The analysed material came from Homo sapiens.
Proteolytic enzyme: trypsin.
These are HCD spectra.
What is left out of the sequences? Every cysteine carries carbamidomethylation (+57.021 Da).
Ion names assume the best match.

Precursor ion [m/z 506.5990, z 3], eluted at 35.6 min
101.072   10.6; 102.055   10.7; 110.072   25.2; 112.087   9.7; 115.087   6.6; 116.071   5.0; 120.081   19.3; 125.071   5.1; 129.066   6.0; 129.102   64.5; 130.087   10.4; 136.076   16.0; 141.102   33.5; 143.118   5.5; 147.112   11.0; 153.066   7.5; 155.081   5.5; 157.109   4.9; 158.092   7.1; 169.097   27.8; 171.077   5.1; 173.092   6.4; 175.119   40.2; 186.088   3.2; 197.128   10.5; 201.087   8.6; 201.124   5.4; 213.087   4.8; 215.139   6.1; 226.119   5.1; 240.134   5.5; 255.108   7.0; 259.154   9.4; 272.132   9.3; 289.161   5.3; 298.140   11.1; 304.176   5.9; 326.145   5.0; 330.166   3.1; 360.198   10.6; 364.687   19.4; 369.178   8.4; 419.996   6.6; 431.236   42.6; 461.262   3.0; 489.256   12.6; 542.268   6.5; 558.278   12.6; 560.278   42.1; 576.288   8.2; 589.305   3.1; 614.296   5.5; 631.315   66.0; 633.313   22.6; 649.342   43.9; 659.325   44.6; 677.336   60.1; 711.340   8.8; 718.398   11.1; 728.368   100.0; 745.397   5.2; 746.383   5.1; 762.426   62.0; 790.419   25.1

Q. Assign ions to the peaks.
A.
175.12: y1 +R
289.16: y2 +N
360.20: y3 +A
431.24: y4 +A
560.28: y5 +E
631.32: y6 +A
728.37: y7 +P
364.69: y7^2
304.18: b2 +RF
489.26: b4 +QG
576.29: b5 +S
677.34: b6 +T
790.42: b7 +L
157.11: y1-H2O
158.09: y1-NH3
272.13: y2-NH3
542.27: y5-H2O
711.34: y7-NH3
558.28: b5-H2O
659.33: b6-H2O
330.17: b6-H2O^2
461.26: a4
649.34: a6
762.43: a7
141.10: internal-PA-CO
169.10: internal-PA
173.09: internal-AE-CO
186.09: internal-QG
197.13: internal-TL-H2O
201.09: internal-AE
215.14: internal-TL
298.14: internal-PAE
369.18: internal-PAEA
101.07: imm(Q)
102.06: imm(E)
112.09: imm(R-NH3)
120.08: imm(F)

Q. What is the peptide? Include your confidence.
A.
* RFQGSTLPAEAANR, probability 0.99

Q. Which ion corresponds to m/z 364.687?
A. m/z 364.687 represents y7^2, namely the last 7 residues (PAEAANR), charge 2+.

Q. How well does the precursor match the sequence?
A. Theoretical m/z = 506.5988, thus error = +0.4 ppm.

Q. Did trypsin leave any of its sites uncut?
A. The chain stayed uncut after R1, which makes 1.

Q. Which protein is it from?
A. Trafficking protein particle complex subunit 9 (TRAPPC9, Q96Q05), residues 270 to 283.